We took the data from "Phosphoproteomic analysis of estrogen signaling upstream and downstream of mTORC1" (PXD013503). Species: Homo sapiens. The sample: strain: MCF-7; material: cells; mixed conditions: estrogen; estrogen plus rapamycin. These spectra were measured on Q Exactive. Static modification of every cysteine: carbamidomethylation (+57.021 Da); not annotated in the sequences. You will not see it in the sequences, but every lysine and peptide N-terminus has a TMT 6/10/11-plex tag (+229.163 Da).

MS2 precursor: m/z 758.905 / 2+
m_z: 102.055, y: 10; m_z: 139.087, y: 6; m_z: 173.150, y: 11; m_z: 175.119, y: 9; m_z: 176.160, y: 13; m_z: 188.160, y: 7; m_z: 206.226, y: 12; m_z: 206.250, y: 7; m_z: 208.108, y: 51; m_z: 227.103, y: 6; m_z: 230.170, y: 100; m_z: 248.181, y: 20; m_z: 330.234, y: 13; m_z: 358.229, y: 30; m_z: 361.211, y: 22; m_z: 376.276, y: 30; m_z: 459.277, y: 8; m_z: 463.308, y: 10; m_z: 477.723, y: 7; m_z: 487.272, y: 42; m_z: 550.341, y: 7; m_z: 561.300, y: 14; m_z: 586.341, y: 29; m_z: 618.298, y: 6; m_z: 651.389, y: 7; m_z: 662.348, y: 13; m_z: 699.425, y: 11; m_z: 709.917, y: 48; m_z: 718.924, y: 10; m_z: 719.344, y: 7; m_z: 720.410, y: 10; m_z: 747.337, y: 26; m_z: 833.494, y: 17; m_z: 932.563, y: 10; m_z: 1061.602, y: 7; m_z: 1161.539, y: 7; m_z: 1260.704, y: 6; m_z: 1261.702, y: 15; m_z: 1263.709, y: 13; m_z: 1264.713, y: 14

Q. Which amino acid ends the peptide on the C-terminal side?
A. K = lysine.

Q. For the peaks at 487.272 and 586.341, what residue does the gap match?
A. Gap: 99.069 | Match: valine (V) | Residue mass: 99.068

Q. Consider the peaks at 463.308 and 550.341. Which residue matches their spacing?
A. The residue mass of serine (S) is 87.032, which matches the gap of 87.033.

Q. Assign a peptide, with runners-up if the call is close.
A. QEVIS(+79.97)TSSK, probable, 95%

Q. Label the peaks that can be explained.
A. imm. E = 102.06; tag ion = 230.17; a1 = 330.23; b1 = 358.23; y1 = 376.28; a2 = 459.28; y2 = 463.31; b2 = 487.27; y3 = 550.34; b3 = 586.34; y4 = 651.39; b4 = 699.43; parent-H3PO4^2+ = 709.92; y5-H3PO4 = 720.41; y6-H3PO4 = 833.49; y7-H3PO4 = 932.56; y8-H3PO4 = 1061.60

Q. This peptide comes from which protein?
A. Small ribosomal subunit protein RACK1 (RACK1, P63244), residues 272 to 280.

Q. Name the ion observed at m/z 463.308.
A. mz=463.308; ion=y2; description=the last 2 residues (SK), charge 1+